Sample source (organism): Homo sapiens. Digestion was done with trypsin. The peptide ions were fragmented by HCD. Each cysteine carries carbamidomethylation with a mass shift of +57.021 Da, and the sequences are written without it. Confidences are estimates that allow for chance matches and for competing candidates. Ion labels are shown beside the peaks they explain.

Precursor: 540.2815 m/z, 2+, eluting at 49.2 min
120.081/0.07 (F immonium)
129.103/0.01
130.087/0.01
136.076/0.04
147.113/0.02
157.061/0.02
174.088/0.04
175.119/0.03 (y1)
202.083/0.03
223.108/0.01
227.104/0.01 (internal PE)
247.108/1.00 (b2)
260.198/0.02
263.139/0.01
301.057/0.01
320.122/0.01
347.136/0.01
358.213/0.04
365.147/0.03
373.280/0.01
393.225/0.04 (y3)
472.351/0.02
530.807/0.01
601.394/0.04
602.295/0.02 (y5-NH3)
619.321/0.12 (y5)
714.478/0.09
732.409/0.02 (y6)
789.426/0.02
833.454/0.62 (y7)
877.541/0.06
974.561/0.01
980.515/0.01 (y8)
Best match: [Acetyl]-GFTIPEAFR
Match confidence: 0.99
Not ruled out: n/a
Modifications: acetylation on the N-terminus
Elemental formula: C51H74N12O14
Error: +3.4 ppm
Intensity explained: 77%
Bonds covered: 6 of 8
Taxon: Homo sapiens
Measured neutral mass: 1078.548 Da
Order taken from the database: P5-E6, A7-F8